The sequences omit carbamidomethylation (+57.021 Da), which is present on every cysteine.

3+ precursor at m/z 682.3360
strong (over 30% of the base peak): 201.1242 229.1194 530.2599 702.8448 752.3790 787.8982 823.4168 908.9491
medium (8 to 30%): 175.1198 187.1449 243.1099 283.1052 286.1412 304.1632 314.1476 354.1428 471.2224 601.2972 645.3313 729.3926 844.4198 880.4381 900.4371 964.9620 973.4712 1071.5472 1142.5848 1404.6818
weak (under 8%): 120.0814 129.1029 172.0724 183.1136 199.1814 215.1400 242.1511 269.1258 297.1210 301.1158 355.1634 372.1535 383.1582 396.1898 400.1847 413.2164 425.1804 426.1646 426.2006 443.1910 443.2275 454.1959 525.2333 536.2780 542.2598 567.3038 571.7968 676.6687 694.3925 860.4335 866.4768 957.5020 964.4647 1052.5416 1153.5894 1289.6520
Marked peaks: none made
First choice: unassigned

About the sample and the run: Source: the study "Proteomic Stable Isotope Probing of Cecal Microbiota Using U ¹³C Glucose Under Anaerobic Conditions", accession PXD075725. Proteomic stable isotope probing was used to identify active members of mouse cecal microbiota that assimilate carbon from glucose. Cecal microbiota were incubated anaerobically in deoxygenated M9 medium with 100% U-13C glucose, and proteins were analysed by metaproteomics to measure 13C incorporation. Cleavage enzyme: trypsin. Acquisition details: instrument Orbitrap Fusion Lumos, fragmentation HCD.